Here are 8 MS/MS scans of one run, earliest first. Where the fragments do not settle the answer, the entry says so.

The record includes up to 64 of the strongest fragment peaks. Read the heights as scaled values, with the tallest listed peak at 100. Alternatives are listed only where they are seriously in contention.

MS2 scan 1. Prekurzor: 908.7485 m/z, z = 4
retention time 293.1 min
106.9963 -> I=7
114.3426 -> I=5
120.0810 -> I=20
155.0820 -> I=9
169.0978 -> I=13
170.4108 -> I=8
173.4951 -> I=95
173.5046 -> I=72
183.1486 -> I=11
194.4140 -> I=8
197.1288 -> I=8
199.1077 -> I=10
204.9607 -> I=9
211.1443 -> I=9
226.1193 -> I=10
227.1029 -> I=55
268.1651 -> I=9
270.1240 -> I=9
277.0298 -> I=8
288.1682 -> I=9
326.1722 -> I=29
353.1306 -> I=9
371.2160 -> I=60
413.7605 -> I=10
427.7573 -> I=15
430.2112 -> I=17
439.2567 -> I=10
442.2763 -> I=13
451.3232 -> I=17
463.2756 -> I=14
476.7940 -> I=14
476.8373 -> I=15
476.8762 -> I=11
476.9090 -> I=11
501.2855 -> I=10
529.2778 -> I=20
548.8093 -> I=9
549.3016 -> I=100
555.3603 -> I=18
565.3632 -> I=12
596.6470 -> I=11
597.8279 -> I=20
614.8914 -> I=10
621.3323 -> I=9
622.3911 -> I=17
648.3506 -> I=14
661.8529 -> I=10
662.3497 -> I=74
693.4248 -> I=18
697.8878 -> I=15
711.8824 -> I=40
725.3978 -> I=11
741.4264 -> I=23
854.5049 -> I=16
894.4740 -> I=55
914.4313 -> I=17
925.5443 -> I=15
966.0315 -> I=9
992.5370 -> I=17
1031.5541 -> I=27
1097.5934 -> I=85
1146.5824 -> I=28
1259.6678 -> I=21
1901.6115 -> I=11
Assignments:
ion	m/z
b4++	371.2160
b4	741.4264
b2	555.3603
b15++	992.5370
y1	451.3232
b5	854.5049
b5++	427.7573
b1	442.2763
Match: [+304.2071]-HLEGLSEEAIMELNLPTGIPIVYELDK[+304.2071]
P(correct): 50%

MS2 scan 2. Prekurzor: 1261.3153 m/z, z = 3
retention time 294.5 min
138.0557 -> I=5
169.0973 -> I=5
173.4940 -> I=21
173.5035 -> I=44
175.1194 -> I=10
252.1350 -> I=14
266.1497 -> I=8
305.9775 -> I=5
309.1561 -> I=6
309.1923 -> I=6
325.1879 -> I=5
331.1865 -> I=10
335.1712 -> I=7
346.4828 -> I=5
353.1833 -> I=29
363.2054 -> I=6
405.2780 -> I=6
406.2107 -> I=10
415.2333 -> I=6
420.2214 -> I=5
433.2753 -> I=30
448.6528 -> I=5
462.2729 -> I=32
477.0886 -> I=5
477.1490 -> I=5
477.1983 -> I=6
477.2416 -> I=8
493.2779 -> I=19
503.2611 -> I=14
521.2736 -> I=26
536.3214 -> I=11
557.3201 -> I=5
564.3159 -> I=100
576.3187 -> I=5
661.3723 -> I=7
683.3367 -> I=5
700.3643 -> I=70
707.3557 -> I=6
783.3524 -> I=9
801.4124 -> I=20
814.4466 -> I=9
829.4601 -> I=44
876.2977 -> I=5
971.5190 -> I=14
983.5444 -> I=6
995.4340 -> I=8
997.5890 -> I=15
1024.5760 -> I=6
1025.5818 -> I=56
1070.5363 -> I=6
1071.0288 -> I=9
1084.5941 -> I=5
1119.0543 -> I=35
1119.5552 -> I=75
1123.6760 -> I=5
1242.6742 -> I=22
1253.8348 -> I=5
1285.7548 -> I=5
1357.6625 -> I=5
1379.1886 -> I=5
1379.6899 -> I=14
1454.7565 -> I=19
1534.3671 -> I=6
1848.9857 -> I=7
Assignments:
ion	m/z
b3	564.3159
y22++ 13C	1119.5552
y6	700.3643
b8	1025.5818
b6	829.4601
y22++	1119.0543
int(PPAPV)	462.2729
b2	433.2753
int(PPGT)	353.1833
int(PPGTPA)	521.2736
y12	1242.6742
y7	801.4124
y14	1454.7565
a8	997.5890
y9	971.5190
int(PPG)	252.1350
y28++ 13C	1379.6899
a3	536.3214
y1	175.1194
y21++ 13C	1071.0288
int(PPA)	266.1497
b4	661.3723
a2	405.2780
int(PPAP)	363.2054
y21++	1070.5363
y10	1084.5941
y28++	1379.1886
int(PA)	169.0973
y6-NH3	683.3367
Match: [+304.2071]-GAMPPAPVPPGTPAPPGPATMMPDGTLGLTPPTTER
P(correct): 90%
Molecular formula: C161[13C]7H270N40[15N]2O50S3; Share of listed intensity explained: 71%; From protein: Non-POU domain-containing octamer-binding protein (Nono, Q99K48)

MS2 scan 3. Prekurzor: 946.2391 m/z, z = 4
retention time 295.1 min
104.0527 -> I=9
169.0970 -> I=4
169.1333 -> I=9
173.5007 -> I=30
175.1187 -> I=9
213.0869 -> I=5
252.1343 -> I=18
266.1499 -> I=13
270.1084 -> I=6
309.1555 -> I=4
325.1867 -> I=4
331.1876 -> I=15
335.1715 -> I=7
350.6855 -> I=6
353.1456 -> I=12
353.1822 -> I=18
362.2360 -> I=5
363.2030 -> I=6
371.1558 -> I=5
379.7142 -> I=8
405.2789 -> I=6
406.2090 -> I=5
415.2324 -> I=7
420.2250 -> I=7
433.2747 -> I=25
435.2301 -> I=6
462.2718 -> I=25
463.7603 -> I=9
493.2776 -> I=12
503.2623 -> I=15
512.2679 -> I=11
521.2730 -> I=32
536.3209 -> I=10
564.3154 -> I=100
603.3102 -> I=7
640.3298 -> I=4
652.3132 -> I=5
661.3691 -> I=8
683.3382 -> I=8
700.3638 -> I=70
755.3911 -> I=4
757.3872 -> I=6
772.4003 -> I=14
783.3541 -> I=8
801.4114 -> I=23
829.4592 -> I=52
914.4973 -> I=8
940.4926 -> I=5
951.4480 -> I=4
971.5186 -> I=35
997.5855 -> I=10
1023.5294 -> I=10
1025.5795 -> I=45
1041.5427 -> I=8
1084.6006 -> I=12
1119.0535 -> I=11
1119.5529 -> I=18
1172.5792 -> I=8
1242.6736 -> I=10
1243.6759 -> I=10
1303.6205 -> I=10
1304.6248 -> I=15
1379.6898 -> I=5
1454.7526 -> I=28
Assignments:
ion	m/z
b3	564.3154
y6	700.3638
b6	829.4592
b8	1025.5795
y9	971.5186
int(PPGTPA)	521.2730
y14	1454.7526
int(PPAPV)	462.2718
b2	433.2747
y7	801.4114
y22++ 13C	1119.5529
int(PPG)	252.1343
int(PPGT)	353.1822
int(PPA)	266.1499
y10	1084.6006
y22++	1119.0535
a8	997.5855
y12 13C	1243.6759
y12	1242.6736
a3	536.3209
y1	175.1187
immonium M	104.0527
y6-NH3	683.3382
b4	661.3691
y8	914.4973
y5	603.3102
int(PAPPG)	420.2250
int(PDG)	270.1084
y6++	350.6855
int(PPAP)	363.2030
a2	405.2789
int(PDGT)	371.1558
int(PD)	213.0869
b1	362.2360
int(PA)	169.0970
Match: [+304.2071]-GAMPPAPVPPGTPAPPGPATMMPDGTLGLTPPTTER
P(correct): 90%
Molecular formula: C161[13C]7H270N40[15N]2O50S3; Share of listed intensity explained: 72%; From protein: Non-POU domain-containing octamer-binding protein (Nono, Q99K48)

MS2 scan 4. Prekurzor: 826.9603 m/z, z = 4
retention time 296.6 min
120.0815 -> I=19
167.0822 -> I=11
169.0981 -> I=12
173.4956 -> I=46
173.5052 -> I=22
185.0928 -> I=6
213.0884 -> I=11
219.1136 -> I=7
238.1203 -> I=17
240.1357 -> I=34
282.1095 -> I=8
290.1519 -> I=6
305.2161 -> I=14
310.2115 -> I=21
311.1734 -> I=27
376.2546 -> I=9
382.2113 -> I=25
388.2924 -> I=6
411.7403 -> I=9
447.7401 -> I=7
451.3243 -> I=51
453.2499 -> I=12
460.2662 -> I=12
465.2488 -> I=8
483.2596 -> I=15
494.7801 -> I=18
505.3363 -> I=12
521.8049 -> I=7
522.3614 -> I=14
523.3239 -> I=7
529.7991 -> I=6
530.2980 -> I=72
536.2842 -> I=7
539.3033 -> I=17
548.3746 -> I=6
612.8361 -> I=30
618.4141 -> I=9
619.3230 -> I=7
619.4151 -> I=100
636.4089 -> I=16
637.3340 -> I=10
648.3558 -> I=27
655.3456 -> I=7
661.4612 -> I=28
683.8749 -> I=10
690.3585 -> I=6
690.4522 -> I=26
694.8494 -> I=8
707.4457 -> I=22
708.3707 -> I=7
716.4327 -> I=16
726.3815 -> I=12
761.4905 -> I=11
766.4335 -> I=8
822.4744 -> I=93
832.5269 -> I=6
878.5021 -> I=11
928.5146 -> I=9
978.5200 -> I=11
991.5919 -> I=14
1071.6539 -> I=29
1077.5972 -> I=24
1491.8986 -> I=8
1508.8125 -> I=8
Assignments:
ion	m/z
y3	619.4151
b5	822.4744
y1	451.3243
int(AAP)	240.1357
y9	1071.6539
int(AAAP)	311.1734
y4	690.4522
int(PAAAA)	382.2113
b8	1077.5972
b4	707.4457
y3++	310.2115
immonium F	120.0815
b3	636.4089
int(PAAAAT)	483.2596
y2	522.3614
intact tag	305.2161
int(AP)	169.0981
y2-NH3	505.3363
int(PAAAAA)	453.2499
y5	761.4905
int(PS-H2O)	167.0822
int(DP)	213.0884
b1	376.2546
b13	1508.8125
b2	523.3239
int(AF)	219.1136
int(AFA)	290.1519
y6	832.5269
int(PS)	185.0928
Match: [+304.2071]-AFLADPSAFAAAAPAAAATTAAPAAAAAPAK[+304.2071]
P(correct): 90%
Molecular formula: C138[13C]14H240N34[15N]4O43; Share of listed intensity explained: 56%; From protein: Large ribosomal subunit protein uL10 (Rplp0, P14869)

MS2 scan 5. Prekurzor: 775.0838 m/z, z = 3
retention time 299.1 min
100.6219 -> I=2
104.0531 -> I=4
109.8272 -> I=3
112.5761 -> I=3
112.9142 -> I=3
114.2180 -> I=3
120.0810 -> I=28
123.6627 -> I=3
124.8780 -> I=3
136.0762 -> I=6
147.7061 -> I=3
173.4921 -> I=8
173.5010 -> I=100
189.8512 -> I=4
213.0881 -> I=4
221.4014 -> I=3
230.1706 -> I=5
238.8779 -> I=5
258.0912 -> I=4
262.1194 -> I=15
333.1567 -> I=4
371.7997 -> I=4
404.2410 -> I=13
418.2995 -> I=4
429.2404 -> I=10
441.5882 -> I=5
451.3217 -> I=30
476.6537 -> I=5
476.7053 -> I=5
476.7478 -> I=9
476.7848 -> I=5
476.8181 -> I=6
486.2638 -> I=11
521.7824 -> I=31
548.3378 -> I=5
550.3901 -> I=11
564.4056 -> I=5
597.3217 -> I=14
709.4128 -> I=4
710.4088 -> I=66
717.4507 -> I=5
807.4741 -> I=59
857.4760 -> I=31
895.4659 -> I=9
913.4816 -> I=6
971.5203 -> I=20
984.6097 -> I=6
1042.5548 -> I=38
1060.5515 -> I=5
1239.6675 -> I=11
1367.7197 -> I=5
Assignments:
ion	m/z
b3	710.4088
y4	807.4741
b6	1042.5548
b4	857.4760
y1	451.3217
immonium F	120.0810
b5	971.5203
int(FN)	262.1194
b2	597.3217
y4++	404.2410
y2	550.3901
immonium Y	136.0762
b9-H2O	1367.7197
int(FNA)	333.1567
int(PC[+57.0215])	258.0912
immonium M	104.0531
Match: [+304.2071]-EYLFNAIETMPC[+57.0215]VK[+304.2071]
P(correct): 99%
Molecular formula: C93[13C]14H169N19[15N]4O29S2; Share of listed intensity explained: 53%; From protein: Ribonucleoside-diphosphate reductase subunit M2 (Rrm2, P11157)

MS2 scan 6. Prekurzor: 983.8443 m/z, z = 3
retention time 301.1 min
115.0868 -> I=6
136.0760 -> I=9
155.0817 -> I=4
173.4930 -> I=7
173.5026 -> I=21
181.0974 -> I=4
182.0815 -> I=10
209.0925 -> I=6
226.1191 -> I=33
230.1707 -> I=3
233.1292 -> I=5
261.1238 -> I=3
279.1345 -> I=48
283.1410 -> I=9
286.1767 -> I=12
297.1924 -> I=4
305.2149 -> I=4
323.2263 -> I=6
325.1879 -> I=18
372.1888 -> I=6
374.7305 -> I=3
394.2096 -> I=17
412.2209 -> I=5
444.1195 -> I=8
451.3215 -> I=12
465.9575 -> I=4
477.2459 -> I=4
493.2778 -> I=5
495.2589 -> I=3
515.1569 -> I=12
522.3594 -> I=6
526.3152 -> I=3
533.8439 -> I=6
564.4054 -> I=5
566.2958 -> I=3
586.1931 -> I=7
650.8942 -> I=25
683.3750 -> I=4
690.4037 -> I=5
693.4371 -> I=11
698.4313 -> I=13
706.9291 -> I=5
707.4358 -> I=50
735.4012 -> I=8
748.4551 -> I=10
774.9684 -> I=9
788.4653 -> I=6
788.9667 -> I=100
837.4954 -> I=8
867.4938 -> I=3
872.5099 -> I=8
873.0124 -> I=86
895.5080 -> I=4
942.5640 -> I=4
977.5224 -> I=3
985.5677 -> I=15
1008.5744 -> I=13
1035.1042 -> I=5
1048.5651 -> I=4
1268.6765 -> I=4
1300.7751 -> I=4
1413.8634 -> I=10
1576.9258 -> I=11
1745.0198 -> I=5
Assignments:
ion	m/z
y6	1008.5744
y1	451.3215
y4	748.4551
immonium Y	136.0760
b4	735.4012
y2	522.3594
intact tag	305.2149
b7	1048.5651
y4++	374.7305
b6	977.5224
Match: [+304.2071]-GPFELEAFYSDPQGVPYPEAK[+304.2071]
P(correct): 90%
Molecular formula: C126[13C]14H203N25[15N]4O40; Share of listed intensity explained: 9%; From protein: Heat shock protein 105 kDa (Hsph1, Q61699)

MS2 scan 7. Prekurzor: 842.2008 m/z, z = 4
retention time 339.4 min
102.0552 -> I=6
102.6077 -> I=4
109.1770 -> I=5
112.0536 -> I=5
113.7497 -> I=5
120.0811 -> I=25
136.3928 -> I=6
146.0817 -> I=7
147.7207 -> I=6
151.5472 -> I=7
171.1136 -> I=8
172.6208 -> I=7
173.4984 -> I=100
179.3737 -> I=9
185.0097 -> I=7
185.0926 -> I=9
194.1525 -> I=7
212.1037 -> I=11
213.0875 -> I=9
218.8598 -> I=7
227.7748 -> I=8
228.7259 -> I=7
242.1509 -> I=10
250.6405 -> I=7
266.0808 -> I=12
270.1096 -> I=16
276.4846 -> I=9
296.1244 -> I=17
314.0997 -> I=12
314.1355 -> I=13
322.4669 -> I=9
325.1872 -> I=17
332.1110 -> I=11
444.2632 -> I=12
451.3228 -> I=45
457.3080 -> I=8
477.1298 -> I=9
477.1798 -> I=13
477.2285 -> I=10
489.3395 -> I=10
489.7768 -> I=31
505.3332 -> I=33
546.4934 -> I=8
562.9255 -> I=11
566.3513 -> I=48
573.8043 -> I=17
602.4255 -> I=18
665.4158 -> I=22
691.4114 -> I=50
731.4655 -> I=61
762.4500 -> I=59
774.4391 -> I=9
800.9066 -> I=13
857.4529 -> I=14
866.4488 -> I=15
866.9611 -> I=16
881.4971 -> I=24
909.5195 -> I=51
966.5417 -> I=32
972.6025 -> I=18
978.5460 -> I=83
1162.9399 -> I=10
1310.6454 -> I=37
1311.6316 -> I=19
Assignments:
ion	m/z
y6	978.5460
b4	762.4500
b5	909.5195
b3	691.4114
y2	566.3513
y1	451.3228
b2	505.3332
b6	966.5417
y6++	489.7768
immonium F	120.0811
y5	881.4971
y3	665.4158
int(PSE-H2O)	296.1244
int(PNI)	325.1872
int(GPD)	270.1096
int(PSE)	314.1355
int(DDT-H2O)	314.0997
int(PN)	212.1037
int(DDT)	332.1110
int(PS)	185.0926
int(PD)	213.0875
immonium E	102.0552
Match: [+304.2071]-SIWAFGPDATGPNILVDDTLPSEVDK[+304.2071]
P(correct): 90%
Molecular formula: C140[13C]14H239N31[15N]4O48; Share of listed intensity explained: 52%; From protein: 116 kDa U5 small nuclear ribonucleoprotein component (Eftud2, O08810)

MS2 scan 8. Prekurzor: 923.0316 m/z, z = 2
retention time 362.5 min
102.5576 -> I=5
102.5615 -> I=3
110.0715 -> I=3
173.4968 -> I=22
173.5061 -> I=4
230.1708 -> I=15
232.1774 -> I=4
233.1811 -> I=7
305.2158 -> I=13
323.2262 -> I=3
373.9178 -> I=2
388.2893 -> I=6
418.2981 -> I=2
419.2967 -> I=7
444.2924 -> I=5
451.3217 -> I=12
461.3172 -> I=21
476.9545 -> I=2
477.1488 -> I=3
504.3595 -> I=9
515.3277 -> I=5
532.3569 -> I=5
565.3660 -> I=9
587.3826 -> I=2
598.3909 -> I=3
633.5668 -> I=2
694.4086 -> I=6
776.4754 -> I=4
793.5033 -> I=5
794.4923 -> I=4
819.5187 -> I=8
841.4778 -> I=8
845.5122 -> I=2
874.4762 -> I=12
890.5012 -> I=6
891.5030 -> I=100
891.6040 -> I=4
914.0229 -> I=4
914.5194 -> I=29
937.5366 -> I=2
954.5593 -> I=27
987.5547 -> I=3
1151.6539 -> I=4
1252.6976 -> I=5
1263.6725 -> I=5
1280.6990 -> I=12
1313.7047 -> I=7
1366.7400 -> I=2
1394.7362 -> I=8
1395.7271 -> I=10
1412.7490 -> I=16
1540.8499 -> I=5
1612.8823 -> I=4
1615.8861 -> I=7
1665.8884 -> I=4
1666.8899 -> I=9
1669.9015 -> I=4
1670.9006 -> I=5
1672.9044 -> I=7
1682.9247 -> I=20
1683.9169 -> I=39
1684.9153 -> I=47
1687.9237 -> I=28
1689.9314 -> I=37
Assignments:
ion	m/z
b5	891.5030
p-NH3++	914.5194
y5	954.5593
b1	461.3172
intact tag	305.2158
b5-NH3	874.4762
b8	1280.6990
y1	451.3217
y2	565.3660
a2	504.3595
b9	1394.7362
y4	841.4778
y8	1313.7047
y3	694.4086
b2-NH3	515.3277
a8	1252.6976
b2	532.3569
b8-NH3	1263.6725
b4	776.4754
p-H2O++	914.0229
b7	1151.6539
b6-NH3	987.5547
y9-H2O	1366.7400
y5-NH3	937.5366
Match: [+304.2071]-RAPFDLFENK[+304.2071]
P(correct): 99%
Molecular formula: C73[13C]14H135N17[15N]4O22; Share of listed intensity explained: 46%; From protein: Heat shock protein HSP 90-beta (Hsp90ab1, P11499)

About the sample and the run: Taxonomy: Mus musculus. Protein digestion was performed with trypsin. The mass spectrometer used was Orbitrap Fusion, with HCD as the fragmentation method.